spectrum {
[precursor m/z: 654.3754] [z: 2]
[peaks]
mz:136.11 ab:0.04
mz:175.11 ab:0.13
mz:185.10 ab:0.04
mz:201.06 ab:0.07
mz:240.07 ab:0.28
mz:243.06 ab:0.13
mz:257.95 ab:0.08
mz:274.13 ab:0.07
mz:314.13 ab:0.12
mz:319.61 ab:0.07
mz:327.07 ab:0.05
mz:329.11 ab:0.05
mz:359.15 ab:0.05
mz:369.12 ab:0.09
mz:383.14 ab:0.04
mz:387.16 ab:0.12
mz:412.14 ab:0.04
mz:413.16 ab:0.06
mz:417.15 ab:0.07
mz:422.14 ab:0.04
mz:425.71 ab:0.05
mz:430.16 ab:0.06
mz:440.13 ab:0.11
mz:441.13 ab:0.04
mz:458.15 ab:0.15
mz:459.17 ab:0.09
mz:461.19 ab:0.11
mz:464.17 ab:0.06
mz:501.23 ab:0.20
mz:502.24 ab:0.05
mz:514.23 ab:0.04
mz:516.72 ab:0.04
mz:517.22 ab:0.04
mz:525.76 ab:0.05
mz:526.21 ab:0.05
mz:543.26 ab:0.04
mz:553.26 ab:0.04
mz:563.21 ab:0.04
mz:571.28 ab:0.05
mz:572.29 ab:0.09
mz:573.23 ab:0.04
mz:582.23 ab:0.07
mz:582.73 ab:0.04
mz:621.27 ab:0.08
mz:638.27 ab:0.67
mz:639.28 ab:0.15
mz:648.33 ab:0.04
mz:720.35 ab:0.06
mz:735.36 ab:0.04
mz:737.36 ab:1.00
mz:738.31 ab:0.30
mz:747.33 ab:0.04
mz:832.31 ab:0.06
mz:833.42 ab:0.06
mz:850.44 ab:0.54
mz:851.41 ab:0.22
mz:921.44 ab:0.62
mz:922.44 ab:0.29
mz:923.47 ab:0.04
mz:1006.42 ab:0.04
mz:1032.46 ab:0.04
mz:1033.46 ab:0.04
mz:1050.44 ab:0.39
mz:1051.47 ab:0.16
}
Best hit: GSLEAIVHNLVR
Posterior probability: 99%
Mods: none | Molecular formula: C57H98N18O17 | Monoisotopic mass: 1306.7357 Da | Mass error: +0.4 ppm | Bond coverage: 9 of 11 | Source protein: Pathogenesis related protein-like (Tery_2575, Q111Q2) | Position in protein: 58-69 | Species: Trichodesmium erythraeum | Observed mass: 1306.736 Da | Order taken from the database: G1-S2, N9-L10
Fragment annotation:
mz,ion
175.11,y1
240.07,b3-H2O
257.95,b3
274.13,y2
359.15,a4
387.16,y3 or b4
425.71,y7 2+
430.16,a5
440.13,b5-H2O
458.15,b5
461.19,y8 2+ or b9 2+
501.23,y4
502.24,y4 isotope
525.76,y9 2+
543.26,a6
553.26,b6-H2O
571.28,b6
582.23,y10 2+
621.27,y5-NH3
638.27,y5
639.28,y5 isotope
720.35,y6-NH3
737.36,y6
738.31,y6 isotope
833.42,y7-NH3
850.44,y7
851.41,y7 isotope
921.44,y8
922.44,y8 isotope
1032.46,y9-H2O
1050.44,y9
1051.47,y9 isotope

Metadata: The sample is from Trichodesmium erythraeum IMS101. Sample conditions: strain: IMS101. Proteins were digested with trypsin. Run on Orbitrap Fusion. Fragment tolerance: 0.5 m/z.